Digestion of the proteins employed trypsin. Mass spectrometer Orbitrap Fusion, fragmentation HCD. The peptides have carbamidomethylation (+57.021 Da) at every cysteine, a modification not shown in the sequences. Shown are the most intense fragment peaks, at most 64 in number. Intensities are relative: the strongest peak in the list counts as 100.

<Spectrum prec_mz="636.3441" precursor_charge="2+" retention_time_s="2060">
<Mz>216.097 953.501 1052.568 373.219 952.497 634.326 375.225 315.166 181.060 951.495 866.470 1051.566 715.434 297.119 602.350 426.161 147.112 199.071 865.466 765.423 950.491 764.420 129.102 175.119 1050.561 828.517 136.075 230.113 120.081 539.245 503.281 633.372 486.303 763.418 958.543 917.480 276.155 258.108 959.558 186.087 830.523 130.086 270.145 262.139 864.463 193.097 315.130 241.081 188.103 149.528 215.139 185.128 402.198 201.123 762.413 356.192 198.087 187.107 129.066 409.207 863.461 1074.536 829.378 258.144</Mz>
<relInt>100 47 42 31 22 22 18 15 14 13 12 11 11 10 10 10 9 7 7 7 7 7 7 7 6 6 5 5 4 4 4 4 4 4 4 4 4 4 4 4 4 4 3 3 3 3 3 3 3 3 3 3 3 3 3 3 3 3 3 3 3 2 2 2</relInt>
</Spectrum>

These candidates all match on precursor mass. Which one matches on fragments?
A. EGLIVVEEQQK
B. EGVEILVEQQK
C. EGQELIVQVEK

EGQELIVQVEK, listed as C. Matching b and y ions: 1 for A, 1 for B and 8 for C.

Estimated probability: 99%
Matched peaks:
375.225	y3
715.434	y6
297.119	b3-H2O
602.350	y5
426.161	b4-H2O
147.112	y1
129.102	y1-H2O
828.517	y7
539.245	b5-H2O
503.281	y4
276.155	y2
130.086	y1-NH3
315.130	b3
258.144	y2-H2O